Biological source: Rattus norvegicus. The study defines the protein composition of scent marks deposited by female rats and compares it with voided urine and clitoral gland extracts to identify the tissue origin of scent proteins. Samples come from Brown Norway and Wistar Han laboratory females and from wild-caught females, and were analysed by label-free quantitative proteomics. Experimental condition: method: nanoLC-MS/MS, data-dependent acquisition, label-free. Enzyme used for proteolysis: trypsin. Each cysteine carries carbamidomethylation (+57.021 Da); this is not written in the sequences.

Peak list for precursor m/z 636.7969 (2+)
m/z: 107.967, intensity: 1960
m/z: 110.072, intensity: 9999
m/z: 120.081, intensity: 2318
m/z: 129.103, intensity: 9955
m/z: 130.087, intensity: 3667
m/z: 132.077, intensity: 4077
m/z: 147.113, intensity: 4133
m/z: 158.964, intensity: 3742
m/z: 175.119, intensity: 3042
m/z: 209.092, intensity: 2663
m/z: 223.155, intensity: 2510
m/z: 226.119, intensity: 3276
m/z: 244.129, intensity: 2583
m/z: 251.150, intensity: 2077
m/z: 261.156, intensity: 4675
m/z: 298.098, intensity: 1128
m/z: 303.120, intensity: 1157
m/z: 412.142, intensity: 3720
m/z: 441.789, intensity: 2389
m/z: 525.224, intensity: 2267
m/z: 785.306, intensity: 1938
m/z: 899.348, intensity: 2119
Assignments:
y1	147.113
y2	261.156
b3	412.142
b4	525.224
b6	785.306
b7	899.348
y1-18	129.103
y1-17	130.087
y2-17	244.129
int. HL-28	223.155
int. HL	251.150
int. CH	298.098
immonium H	110.072
Candidate sequences:
  NCHLMENINK	0.99
Modified residues: only the fixed ones; Formula: C51H85N17O17S2; Theoretical neutral mass: 1271.5751 Da; Matched intensity: 67%; Cleavages seen: 6 of 9; Observed mass: 1271.579 Da; Residues whose order the peaks leave open: N1-H3, M5-E6